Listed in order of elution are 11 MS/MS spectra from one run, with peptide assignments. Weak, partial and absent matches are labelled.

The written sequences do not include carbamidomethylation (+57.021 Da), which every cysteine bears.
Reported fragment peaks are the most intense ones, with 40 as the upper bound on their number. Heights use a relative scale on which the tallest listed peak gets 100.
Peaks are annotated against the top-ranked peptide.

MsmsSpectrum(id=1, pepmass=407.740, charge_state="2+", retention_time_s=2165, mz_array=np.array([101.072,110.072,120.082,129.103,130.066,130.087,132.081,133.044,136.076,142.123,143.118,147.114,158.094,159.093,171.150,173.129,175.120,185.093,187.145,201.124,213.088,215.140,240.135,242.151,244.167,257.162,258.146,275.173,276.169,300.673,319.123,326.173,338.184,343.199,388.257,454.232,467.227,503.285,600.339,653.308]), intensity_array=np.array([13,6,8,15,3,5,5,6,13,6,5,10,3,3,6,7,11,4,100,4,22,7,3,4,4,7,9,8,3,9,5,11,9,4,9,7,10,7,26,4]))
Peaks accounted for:
| m/z | ion |
|---|---|
| 147.11 | y_1 +K |
| 275.17 | y_2 +Q |
| 388.26 | y_3 +I |
| 503.29 | y_4 +D |
| 600.34 | y_5 +P |
| 300.67 | y_5²⁺ |
| 215.14 | b_2 +TI |
| 129.10 | y_1-H2O |
| 130.09 | y_1-NH3 |
| 257.16 | y_2-H2O |
| 258.15 | y_2-NH3 |
| 187.15 | a_2 |
| 185.09 | internal PD-CO |
| 213.09 | internal PD |
| 242.15 | internal IQ |
| 326.17 | internal IPD |
| 454.23 | internal PDIQ |
| 101.07 | imm. Q |
Potential peptides:
* TIPDIQK - high
Formula: C36H63N9O12 | Share of listed intensity explained: 68%

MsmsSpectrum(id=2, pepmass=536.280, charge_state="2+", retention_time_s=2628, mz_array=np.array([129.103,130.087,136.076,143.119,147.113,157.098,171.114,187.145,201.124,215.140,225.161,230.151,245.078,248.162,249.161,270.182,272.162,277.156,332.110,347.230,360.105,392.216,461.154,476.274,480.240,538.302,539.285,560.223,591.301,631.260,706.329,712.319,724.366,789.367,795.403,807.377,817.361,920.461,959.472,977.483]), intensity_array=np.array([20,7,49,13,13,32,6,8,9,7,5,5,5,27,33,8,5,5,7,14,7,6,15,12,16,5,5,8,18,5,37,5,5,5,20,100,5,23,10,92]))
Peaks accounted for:
| m/z | ion |
|---|---|
| 147.11 | y_1 +K |
| 248.16 | y_2 +T |
| 724.37 | y_7 |
| 795.40 | y_8 +A |
| 277.16 | b_2 +YL |
| 129.10 | y_1-H2O |
| 130.09 | y_1-NH3 |
| 230.15 | y_2-H2O |
| 807.38 | b_8-NH3 |
| 249.16 | a_2 |
| 136.08 | imm. Y |
Potential peptides:
* YLANYAAGTK - moderate

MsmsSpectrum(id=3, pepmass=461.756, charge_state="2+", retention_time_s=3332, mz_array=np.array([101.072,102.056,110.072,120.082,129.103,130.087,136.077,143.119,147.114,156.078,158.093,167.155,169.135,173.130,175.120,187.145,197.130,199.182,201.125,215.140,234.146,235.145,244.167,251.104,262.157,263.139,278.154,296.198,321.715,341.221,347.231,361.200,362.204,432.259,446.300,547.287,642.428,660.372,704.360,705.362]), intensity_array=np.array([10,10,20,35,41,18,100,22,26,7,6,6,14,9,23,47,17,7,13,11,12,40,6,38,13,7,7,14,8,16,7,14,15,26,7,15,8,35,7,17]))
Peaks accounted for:
| m/z | ion |
|---|---|
| 175.12 | y_1 +R |
| 432.26 | y_4 +SGL |
| 547.29 | y_5 +D |
| 660.37 | y_6 +I |
| 263.14 | b_2 +YV |
| 158.09 | y_1-NH3 |
| 235.15 | a_2 |
| 136.08 | imm. Y |
Potential peptides:
* YVIDSGLR - moderate

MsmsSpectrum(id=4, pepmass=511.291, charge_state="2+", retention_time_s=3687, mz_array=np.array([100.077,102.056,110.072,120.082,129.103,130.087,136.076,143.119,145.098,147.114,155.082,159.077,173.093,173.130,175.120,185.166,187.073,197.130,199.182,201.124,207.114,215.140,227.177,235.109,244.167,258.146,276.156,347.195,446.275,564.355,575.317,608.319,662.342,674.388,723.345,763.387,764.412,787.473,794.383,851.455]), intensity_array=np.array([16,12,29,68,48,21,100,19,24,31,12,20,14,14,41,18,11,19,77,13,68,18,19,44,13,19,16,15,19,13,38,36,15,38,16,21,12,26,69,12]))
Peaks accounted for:
| m/z | ion |
|---|---|
| 175.12 | y_1 +R |
| 446.28 | y_4 +GTL |
| 575.32 | y_5 +E |
| 674.39 | y_6 +V |
| 787.47 | y_7 +L |
| 235.11 | b_2 +AY |
| 207.11 | a_2 |
| 102.06 | imm. E |
| 136.08 | imm. Y |
Potential peptides:
* AYLVEGTLR - high
Formula: C46H76N12O14 | Share of listed intensity explained: 34%

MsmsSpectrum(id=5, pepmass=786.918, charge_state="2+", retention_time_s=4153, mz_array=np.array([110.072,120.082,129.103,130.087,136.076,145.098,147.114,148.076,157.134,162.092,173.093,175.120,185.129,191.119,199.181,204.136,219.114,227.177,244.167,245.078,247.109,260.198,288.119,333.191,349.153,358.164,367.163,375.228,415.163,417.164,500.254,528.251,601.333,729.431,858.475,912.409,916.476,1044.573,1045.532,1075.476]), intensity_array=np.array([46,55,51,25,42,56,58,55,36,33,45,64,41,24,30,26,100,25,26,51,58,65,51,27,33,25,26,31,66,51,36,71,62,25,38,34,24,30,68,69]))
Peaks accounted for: nothing assigned
Potential peptides: none found

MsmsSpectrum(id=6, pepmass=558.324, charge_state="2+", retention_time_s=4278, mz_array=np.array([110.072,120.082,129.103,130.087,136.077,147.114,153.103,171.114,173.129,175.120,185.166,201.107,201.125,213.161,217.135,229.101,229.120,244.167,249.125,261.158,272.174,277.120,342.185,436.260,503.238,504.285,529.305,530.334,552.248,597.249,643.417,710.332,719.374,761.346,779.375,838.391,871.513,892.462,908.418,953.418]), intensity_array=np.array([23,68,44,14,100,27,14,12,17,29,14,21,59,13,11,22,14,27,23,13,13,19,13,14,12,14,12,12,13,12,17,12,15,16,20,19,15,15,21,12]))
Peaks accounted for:
| m/z | ion |
|---|---|
| 147.11 | y_1 +K |
| 261.16 | y_2 +N |
| 530.33 | y_5 +VAV |
| 643.42 | y_6 +I |
| 871.51 | y_8 +PM |
| 436.26 | y_8²⁺ |
| 129.10 | y_1-H2O |
| 130.09 | y_1-NH3 |
Potential peptides:
* SGVPMIVAVNK as its M+1 isotope - high
Formula: C49H87N13O14S | Share of listed intensity explained: 18%
Probable co-eluting peptide: YDGALDCFR (2+, m/z 558.75): y_1 175.12, y_4 597.25, y_5 710.33, y_7 838.39, y_8 953.42

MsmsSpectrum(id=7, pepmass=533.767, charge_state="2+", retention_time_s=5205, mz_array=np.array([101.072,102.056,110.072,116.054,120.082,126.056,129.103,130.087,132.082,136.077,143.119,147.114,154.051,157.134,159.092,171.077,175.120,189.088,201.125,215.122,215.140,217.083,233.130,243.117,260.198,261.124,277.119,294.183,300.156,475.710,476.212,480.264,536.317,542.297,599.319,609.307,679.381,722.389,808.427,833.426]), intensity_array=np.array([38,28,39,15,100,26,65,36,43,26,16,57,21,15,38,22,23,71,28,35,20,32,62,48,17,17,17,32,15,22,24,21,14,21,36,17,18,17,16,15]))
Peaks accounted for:
| m/z | ion |
|---|---|
| 175.12 | y_1 +R |
| 480.26 | y_4 +YAA |
| 609.31 | y_5 +E |
| 217.08 | b_2 +DT |
| 833.43 | y_7-NH3 |
| 189.09 | a_2 |
| 101.07 | imm. Q |
| 102.06 | imm. E |
| 136.08 | imm. Y |
Potential peptides:
* DTLQEYAAR - low

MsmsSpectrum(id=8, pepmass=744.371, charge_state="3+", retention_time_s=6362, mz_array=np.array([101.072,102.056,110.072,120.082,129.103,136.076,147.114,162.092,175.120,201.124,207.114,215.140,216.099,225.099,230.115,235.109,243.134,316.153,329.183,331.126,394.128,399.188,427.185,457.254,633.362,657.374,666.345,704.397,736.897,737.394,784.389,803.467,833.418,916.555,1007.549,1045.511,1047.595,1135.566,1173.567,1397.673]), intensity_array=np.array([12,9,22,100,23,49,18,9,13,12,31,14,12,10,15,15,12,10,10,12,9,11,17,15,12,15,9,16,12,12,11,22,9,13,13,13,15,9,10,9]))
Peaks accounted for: nothing assigned
Potential peptides: unidentified

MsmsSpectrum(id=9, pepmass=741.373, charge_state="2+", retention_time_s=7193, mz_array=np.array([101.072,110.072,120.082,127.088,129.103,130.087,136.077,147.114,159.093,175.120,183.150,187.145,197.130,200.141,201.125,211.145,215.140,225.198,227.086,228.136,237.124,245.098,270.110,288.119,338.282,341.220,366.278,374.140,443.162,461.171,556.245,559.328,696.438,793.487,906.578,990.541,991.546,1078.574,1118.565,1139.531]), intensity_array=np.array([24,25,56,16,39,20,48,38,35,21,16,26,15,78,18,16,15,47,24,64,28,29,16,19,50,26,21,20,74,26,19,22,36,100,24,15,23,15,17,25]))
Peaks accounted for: nothing assigned
Potential peptides: no confident match

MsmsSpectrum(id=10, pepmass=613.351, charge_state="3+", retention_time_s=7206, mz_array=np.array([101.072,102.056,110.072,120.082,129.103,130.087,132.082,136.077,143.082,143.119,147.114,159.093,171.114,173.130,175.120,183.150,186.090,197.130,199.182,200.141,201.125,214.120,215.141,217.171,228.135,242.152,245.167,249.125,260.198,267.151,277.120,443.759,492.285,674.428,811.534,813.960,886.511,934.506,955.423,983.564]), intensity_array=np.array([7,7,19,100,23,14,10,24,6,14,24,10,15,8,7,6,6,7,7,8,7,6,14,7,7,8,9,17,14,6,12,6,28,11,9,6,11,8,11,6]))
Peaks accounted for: nothing assigned
Potential peptides: unknown

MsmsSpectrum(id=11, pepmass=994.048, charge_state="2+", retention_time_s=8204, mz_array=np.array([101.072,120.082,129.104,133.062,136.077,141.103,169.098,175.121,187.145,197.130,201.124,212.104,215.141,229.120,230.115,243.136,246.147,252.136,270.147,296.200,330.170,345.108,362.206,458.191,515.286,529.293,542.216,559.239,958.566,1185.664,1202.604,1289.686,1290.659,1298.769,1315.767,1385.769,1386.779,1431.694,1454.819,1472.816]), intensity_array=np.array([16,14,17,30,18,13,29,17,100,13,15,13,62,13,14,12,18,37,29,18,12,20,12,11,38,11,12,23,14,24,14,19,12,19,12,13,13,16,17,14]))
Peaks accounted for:
| m/z | ion |
|---|---|
| 175.12 | y_1 +R |
| 1472.82 | y_13 |
| 201.12 | b_2 +IS |
| 515.29 | b_5 +NSL |
| 1454.82 | y_13-H2O |
| 136.08 | imm. Y |
Potential peptides:
* ISNSLYISGPPGRNSRIR - very low

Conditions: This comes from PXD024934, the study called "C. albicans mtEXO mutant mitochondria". Biological source: Candida albicans. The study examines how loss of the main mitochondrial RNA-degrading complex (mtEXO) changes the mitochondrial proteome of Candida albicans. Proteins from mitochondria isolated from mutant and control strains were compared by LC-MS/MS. Experimental condition: material: isolated mitochondria; extract: FASP trypsin digest. Peptides were generated by digestion with trypsin. Acquisition details: instrument LTQ Orbitrap Elite, fragmentation HCD.